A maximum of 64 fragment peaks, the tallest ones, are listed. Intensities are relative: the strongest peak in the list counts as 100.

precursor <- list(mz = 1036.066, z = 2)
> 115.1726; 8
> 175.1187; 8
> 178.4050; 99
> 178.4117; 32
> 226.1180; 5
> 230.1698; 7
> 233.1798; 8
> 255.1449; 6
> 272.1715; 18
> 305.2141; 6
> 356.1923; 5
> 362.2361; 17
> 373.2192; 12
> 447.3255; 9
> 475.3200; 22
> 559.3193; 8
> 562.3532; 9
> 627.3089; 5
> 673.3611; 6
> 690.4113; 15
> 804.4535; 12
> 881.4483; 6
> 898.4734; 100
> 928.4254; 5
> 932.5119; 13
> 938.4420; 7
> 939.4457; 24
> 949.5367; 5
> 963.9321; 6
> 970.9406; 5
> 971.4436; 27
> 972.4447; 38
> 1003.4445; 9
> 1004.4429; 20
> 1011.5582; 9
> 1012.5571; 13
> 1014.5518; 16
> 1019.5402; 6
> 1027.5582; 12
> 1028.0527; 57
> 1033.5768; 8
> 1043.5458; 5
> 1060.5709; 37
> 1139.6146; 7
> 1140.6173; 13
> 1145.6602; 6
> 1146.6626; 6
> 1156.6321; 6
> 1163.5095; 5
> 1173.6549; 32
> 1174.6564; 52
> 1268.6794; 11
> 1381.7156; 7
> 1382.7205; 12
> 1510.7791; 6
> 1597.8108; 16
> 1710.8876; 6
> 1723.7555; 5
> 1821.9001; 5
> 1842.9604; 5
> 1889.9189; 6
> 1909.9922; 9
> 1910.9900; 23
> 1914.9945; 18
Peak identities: [(898.4734, "y8"), (1060.5709, "b7"), (1173.6549, "b8"), (475.3200, "b2"), (272.1715, "y2"), (362.2361, "b1"), (690.4113, "b4"), (932.5119, "b6"), (1027.5582, "precursor-NH3^2+"), (804.4535, "b5"), (373.2192, "y3"), (562.3532, "b3"), (1011.5582, "y9"), (447.3255, "a2"), (559.3193, "y5"), (175.1187, "y1"), (1139.6146, "y10"), (1381.7156, "y12"), (305.2141, "whole tag"), (1146.6626, "a8 M+1"), (673.3611, "y6"), (1156.6321, "b8-NH3"), (255.1449, "y2-NH3"), (881.4483, "y8-NH3"), (1145.6602, "a8"), (1043.5458, "b7-NH3"), (627.3089, "int PQNSVT"), (356.1923, "y3-NH3")]
Sequences that fit:
- (tmtpro)-GLSQNQQIPQNSVTPR (0.99)
Modifications: a TMTpro tag on the N-terminus
Bonds covered: 13 of 15
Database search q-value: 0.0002
Source protein: Protein ELYS (AHCTF1, Q8WYP5)
Neutral mass: 2070.117 Da

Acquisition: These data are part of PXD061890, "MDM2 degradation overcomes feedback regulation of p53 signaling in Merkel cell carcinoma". The sample was taken from Homo sapiens. Peptides were produced with trypsin as the protease. Acquired on Orbitrap Fusion Lumos with HCD.